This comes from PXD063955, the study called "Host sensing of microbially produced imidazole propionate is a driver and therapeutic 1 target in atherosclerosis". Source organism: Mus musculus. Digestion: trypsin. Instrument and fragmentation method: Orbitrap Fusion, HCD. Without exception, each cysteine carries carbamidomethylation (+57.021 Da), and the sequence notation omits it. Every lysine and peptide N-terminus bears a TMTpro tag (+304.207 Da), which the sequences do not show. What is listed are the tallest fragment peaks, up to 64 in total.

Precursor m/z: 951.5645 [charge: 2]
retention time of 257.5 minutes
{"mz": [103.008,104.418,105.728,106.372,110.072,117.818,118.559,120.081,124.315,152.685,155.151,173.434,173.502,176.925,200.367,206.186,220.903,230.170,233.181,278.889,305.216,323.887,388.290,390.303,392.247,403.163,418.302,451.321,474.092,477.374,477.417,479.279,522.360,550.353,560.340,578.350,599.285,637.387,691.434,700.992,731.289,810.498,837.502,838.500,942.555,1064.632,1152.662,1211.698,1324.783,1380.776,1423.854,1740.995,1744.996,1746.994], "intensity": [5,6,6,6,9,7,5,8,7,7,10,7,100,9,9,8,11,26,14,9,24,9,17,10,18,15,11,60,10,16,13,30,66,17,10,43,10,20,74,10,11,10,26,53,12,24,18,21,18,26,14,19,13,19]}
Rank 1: SSVLFLNSLDAK
Certainty: near certain
Next best: none found
Formula: C74[13C]14H146N16[15N]4O25 | Monoisotopic mass: 1901.1119 Da | Intensity explained: 56% | Cleavages seen: 10 of 11 | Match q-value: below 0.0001 | Taxon: Mus musculus
Assigned peaks: {"F immonium": 120.081, "whole tag": 305.216, "b1": 392.247, "y1": 451.321, "b2": 479.279, "y2": 522.360, "a3": 550.353, "b3-H2O": 560.340, "b3": 578.350, "y3": 637.387, "b4": 691.434, "y5": 837.502, "b5": 838.500, "precursor-H2O++": 942.555, "y7": 1064.632, "b8": 1152.662, "y8": 1211.698, "y9": 1324.783, "b10": 1380.776, "y10": 1423.854}